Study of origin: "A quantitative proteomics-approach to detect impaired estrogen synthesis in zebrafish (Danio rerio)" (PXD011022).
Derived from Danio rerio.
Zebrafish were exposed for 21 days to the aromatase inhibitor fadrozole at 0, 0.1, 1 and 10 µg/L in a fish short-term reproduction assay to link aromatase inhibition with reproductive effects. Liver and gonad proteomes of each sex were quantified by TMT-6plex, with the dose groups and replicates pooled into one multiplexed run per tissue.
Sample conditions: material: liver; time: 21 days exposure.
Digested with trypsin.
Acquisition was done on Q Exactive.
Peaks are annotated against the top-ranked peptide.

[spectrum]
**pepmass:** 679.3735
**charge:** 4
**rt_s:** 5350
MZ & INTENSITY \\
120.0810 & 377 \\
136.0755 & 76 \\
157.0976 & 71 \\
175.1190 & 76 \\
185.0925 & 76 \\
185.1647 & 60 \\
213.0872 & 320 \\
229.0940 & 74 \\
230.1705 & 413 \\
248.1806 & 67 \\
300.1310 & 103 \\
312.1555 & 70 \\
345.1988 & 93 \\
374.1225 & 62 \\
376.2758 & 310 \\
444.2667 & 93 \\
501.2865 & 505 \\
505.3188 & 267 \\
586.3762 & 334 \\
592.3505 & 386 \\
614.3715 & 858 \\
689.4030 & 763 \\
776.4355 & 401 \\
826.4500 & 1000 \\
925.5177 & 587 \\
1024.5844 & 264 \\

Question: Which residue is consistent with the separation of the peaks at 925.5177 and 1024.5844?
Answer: The separation is 99.0667, consistent with valine (V) at residue mass 99.0684.

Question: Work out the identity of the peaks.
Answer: 376.2758 y1, 505.3188 y2, 592.3505 y3, 689.4030 y4, 776.4355 y5, 345.1988 b1, 444.2667 b2, 501.2865 b3, 614.3715 b4, 826.4500 b6, 925.5177 b7, 1024.5844 b8, 586.3762 a4, 157.0976 int VG, 185.0925 int SP, 213.0872 int PD, 229.0940 int NN, 300.1310 int NNA, 312.1555 int PDV, 120.0810 imm. F, 230.1705 tag ion

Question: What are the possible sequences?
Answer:
1) [+229.1629]-DVGLPDVVINNAAGNFISPSEK[+229.1629]	99%